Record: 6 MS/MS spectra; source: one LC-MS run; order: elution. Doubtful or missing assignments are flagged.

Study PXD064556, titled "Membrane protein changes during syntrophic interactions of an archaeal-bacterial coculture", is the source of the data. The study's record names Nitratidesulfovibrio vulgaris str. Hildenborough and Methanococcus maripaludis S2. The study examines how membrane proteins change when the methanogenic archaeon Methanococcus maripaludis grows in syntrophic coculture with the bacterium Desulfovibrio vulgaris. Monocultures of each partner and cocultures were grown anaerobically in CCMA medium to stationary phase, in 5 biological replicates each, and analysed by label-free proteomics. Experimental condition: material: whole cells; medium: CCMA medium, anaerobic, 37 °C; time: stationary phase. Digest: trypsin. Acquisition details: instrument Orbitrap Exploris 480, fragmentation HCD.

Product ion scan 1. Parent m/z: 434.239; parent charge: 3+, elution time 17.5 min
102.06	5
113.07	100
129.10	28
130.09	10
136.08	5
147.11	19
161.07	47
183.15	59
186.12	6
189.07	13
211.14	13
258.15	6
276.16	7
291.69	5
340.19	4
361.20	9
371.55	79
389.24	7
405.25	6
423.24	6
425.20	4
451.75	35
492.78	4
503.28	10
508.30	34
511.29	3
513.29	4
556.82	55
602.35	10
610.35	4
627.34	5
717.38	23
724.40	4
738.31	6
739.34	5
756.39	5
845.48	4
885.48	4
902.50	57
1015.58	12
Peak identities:
- 371.55: y10 3+
- 183.15: internal PI-CO
- 902.50: y8
- 556.82: y10 2+
- 161.07: a2
- 451.75: y8 2+
- 508.30: y9 2+
- 129.10: y1-H2O
- 717.38: y6
- 147.11: y1
- 211.14: internal PI
- 189.07: b2
- 1015.58: y9
- 503.28: y4
- 130.09: y1-NH3
- 602.35: y5
- 276.16: y2
- 389.24: y3
- 258.15: y2-H2O
- 423.24: y7 2+
- 186.12: internal GK
- 102.06: immonium E
- 845.48: y7
- 511.29: internal PIGKD
Proposed sequence: GMPIGKDVNLEK
Estimated confidence: 99%
Matched intensity: 76%; Protein match: CDC48 cell division cycle protein family member (MMP0176, Q6M0U2); Location: 692-703

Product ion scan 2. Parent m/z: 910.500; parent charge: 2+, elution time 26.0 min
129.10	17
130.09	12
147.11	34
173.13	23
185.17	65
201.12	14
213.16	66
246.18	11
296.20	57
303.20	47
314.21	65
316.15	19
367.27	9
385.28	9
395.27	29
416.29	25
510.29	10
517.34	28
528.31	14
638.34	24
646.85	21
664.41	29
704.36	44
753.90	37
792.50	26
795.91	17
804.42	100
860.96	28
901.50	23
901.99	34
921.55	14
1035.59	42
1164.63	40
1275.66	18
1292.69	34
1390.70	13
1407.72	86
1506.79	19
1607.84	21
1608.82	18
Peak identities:
- 804.42: y14 2+
- 1407.72: y12
- 213.16: b2
- 314.21: b3
- 185.17: a2
- 296.20: b3-H2O
- 303.20: y3
- 704.36: y12 2+
- 1035.59: y9
- 1164.63: y10
- 753.90: y13 2+
- 901.99: p-NH3 2+
- 147.11: y1
- 1292.69: y11
- 664.41: y6
- 395.27: b4-H2O
- 860.96: y15 2+
- 517.34: y5
- 792.50: y7
- 416.29: y4
- 901.50: p-H2O 2+
- 173.13: internal TV-CO
- 1607.84: y14
- 646.85: y11 2+
- 316.15: internal TVD
- 1506.79: y13
- 1275.66: y11-NH3
- 795.91: y14-NH3 2+
- 129.10: y1-H2O
- 528.31: b5
- 921.55: y8
- 201.12: internal TV
- 1390.70: y12-NH3
- 130.09: y1-NH3
- 246.18: y2
- 510.29: b5-H2O
Proposed sequence: VLTVDQENEKFTLGVK
Estimated confidence: 99%
Matched intensity: 95%; Protein match: Small ribosomal subunit protein bS1 (rpsA, Q726F8); Location: 435-450

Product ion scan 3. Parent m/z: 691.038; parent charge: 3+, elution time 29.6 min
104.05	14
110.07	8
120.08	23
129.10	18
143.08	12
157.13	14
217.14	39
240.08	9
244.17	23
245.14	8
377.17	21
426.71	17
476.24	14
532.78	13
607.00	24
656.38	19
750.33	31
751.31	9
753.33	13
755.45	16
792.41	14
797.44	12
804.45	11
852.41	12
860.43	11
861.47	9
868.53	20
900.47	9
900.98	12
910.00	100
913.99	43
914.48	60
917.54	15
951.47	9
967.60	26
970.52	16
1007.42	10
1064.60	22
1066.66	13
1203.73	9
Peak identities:
- 914.48: b16 2+
- 913.99: y16 2+
- 217.14: a2
- 244.17: y2
- 120.08: immonium F
- 129.10: y1-H2O
- 970.52: y17 2+
- 476.24: b9-H2O 2+
- 104.05: immonium M
- 951.47: b9-H2O
- 110.07: immonium H
- 245.14: b2
Proposed sequence: MLGIDRGPEGFFKELHPK
Estimated confidence: 60%

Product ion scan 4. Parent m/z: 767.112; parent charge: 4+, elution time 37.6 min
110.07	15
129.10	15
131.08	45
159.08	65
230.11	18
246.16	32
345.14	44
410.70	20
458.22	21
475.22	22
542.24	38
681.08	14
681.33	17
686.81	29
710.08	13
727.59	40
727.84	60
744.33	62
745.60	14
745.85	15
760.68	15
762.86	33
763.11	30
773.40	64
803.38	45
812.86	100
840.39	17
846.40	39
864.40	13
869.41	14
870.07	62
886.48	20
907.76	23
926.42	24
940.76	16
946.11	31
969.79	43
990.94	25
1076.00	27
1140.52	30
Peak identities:
- 812.86: y13 2+
- 159.08: b2
- 744.33: y12 2+
- 870.07: y22 3+
- 727.84: y25 4+ isotope
- 803.38: y20 3+
- 131.08: a2
- 345.14: b4
- 969.79: y25 3+
- 727.59: y25 4+
- 846.40: y21 3+
- 542.24: y13 3+
- 762.86: p-NH3 4+
- 246.16: y2
- 946.11: y24 3+
- 763.11: p-NH3 4+ isotope
- 1140.52: y19 2+
- 686.81: y11 2+
- 1076.00: y18 2+
- 990.94: y16 2+
- 926.42: y15 2+
- 907.76: y23 3+
- 475.22: y8 2+
- 458.22: b5
- 410.70: y7 2+
- 230.11: b3
- 940.76: b25 3+
- 760.68: y19 3+
- 110.07: immonium H
- 869.41: y14 2+
Proposed sequence: SAADLAEKEGLENIHDFFEESSRDEAR
Estimated confidence: 99%
Matched intensity: 84%; Protein match: Rubrerythrin (MMP1136, Q6LY55); Location: 99-125

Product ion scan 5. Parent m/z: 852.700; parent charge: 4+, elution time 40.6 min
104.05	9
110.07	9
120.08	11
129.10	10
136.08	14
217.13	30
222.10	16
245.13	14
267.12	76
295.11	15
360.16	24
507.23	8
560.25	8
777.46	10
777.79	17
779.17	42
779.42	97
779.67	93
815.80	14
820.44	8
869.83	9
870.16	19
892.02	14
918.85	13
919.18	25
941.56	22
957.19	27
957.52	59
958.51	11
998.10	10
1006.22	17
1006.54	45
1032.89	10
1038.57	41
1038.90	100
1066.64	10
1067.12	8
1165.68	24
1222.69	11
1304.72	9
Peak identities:
- 1038.90: y26 3+ isotope
- 779.42: y26 4+ isotope
- 779.67: y26 4+ 2nd isotope
- 267.12: a2
- 957.52: y24 3+ isotope
- 1006.54: y25 3+ isotope
- 779.17: y26 4+
- 1038.57: y26 3+
- 957.19: y24 3+
- 919.18: y23 3+ isotope
- 360.16: internal PFD
- 1165.68: y20 2+
- 941.56: y16 2+
- 870.16: y22 3+ isotope
- 1006.22: y25 3+
- 295.11: b2
- 892.02: y15 2+
- 136.08: immonium Y
- 918.85: y23 3+
- 1222.69: y21 2+
- 120.08: immonium F
- 1066.64: y9
- 998.10: y17 2+
- 777.46: y20 3+
- 129.10: y1-H2O
- 104.05: immonium M
- 869.83: y22 3+
- 110.07: immonium H
- 507.23: internal PFDF
Proposed sequence: MYPFDFYNPTHIVFGKDRLPEIDRLVPK
Estimated confidence: 90%
Matched intensity: 86%; Protein match: Alcohol dehydrogenase, iron-containing (DVU_2201, Q729Z6); Location: 1-28

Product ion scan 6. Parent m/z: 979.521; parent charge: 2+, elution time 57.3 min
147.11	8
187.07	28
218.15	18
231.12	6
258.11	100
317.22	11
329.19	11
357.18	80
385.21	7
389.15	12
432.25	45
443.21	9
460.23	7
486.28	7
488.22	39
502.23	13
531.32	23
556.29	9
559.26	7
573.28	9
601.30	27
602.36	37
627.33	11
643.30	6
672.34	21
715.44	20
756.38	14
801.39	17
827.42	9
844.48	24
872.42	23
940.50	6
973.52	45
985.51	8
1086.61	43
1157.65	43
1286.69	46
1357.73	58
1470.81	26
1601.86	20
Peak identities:
- 258.11: b3
- 357.18: b4
- 1357.73: y13
- 1286.69: y12
- 432.25: y4
- 973.52: y9
- 1086.61: y10
- 1157.65: y11
- 488.22: b5
- 602.36: y6
- 187.07: b2
- 601.30: b6
- 1470.81: y14
- 844.48: y8
- 531.32: y5
- 872.42: b9
- 672.34: b7
- 1601.86: y15
- 715.44: y7
- 218.15: y2
- 801.39: b8
- 317.22: y3
- 329.19: a4
- 443.21: internal EALE
- 147.11: y1
- 985.51: b10
- 385.21: internal LAEA
- 460.23: a5
- 231.12: internal VM
Proposed sequence: DAAVMLAEALEEIAVDVAK
Estimated confidence: 99%
Matched intensity: 89%; Protein match: Archaeal histone B (HMmB, Q6LXK3); Location: 24-42